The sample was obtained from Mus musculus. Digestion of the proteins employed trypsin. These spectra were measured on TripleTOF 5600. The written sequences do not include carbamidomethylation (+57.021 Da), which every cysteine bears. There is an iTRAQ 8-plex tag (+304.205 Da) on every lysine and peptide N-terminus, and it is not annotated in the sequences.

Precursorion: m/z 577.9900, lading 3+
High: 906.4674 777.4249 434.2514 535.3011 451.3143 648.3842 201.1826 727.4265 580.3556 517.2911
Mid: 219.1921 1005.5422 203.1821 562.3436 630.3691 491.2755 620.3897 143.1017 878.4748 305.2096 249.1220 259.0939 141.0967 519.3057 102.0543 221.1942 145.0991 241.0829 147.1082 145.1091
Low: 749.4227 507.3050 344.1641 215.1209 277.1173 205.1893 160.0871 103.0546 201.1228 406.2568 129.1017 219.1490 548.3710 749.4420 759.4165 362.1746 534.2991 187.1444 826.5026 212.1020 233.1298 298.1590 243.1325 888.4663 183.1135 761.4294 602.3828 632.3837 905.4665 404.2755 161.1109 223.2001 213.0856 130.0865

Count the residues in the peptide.
Peptide length = 9 residues.

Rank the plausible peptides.
ETLEEVFEK
Conf.: very strong, 99%
Other candidates: -

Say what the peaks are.
102.0543 imm(E); 243.1325 int(LE); 249.1220 int(FE-CO); 277.1173 int(FE); 305.2096 cleaved tag; 406.2568 a1; 434.2514 b1; 451.3143 y1; 507.3050 a2; 517.2911 b2-H2O; 535.3011 b2; 562.3436 y2-H2O; 580.3556 y2; 620.3897 a3; 630.3691 b3-H2O; 648.3842 b3; 727.4265 y3; 759.4165 b4-H2O; 777.4249 b4; 826.5026 y4; 878.4748 a5; 888.4663 b5-H2O; 906.4674 b5; 1005.5422 b6